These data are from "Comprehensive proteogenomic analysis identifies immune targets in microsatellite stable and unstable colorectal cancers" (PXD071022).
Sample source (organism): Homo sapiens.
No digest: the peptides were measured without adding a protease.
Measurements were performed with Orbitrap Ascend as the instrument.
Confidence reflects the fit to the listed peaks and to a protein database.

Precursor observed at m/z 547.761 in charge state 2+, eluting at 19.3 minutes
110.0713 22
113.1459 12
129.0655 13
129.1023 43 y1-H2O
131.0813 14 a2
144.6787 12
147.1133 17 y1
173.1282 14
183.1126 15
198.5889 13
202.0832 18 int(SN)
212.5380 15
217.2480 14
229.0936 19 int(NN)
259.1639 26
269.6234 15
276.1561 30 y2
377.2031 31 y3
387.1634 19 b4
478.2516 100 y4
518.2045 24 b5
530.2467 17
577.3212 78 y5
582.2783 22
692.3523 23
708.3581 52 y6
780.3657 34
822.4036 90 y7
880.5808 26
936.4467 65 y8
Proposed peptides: {"ASNNMVTTEK": 0.99}
Chemical formula: C43H75N13O18S | Theoretical neutral mass: 1093.5074 Da | Intensity explained: 67% | Backbone bonds with an ion: 8 of 9 | Organism: Homo sapiens | Order taken from the database: A1-S2